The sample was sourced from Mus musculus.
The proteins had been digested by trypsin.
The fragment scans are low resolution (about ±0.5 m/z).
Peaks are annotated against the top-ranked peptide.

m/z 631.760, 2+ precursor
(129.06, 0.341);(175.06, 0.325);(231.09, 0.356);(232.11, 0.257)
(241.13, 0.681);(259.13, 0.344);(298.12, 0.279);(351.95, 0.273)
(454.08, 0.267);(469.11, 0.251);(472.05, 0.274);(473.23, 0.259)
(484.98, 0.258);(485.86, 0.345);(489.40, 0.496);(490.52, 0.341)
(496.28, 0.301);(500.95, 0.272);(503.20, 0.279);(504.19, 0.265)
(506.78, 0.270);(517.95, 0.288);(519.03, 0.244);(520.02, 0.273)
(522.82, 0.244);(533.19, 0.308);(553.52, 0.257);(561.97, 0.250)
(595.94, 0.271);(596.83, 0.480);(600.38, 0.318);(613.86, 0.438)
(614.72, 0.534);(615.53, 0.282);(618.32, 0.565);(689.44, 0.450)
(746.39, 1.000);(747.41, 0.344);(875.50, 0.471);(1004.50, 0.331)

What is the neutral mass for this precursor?
That works out to 1261.505 Da: (m/z − 1.00728) × 2.

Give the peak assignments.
{"y1 +R": 175.06, "y4 +QEG": 489.40, "y5 +E": 618.32, "y6 +A": 689.44, "y7 +G": 746.39, "y8 +E": 875.50, "y9 +E": 1004.50, "b2 +EE": 259.13, "b2-H2O": 241.13, "a2": 231.09, "y7 M+1": 747.41}

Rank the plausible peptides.
EEEEGAEQEGR
Chance of being right: 0.99

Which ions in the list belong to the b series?
b2.

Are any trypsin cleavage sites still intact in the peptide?
No missed cleavages.

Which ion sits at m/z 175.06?
The annotation at m/z 175.06 is y1, which stands for the last residue (R), charge 1+.